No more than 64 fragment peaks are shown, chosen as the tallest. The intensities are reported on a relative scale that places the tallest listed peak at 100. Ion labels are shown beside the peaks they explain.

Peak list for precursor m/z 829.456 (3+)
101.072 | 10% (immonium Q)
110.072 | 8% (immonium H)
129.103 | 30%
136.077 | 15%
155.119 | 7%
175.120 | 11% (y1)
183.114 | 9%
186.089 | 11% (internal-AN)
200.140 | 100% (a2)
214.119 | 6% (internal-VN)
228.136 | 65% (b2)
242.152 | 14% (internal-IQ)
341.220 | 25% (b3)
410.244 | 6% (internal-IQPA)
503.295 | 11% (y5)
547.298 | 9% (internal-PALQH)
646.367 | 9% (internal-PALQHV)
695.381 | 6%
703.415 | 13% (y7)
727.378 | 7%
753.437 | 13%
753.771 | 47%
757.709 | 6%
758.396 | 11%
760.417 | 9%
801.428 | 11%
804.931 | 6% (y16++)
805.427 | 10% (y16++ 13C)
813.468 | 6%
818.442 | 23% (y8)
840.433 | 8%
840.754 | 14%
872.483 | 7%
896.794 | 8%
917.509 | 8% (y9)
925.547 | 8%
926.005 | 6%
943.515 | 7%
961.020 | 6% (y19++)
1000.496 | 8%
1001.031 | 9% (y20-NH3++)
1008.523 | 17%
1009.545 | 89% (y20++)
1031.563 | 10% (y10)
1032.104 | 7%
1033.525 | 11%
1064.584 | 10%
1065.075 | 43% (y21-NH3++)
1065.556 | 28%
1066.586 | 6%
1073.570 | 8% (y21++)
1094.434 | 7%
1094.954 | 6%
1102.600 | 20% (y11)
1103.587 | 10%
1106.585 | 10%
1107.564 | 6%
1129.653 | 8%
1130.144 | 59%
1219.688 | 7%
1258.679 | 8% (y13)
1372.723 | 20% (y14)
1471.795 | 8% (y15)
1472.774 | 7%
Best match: NIIQPALQHVNGVANVDTVGGLTR
Confidence in the match: confident
Formula: C107H180N34O34
Bond coverage: 15 of 23
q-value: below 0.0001
Protein's organism: Acididesulfobacillus acetoxydans
Precursor neutral mass: 2485.346 Da

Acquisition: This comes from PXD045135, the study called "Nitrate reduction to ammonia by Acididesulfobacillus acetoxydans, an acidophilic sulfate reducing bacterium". Biological source: Acididesulfobacillus acetoxydans. Protein cleavage by trypsin. Peptides were fragmented with HCD and the spectra were recorded on Orbitrap Exploris 480.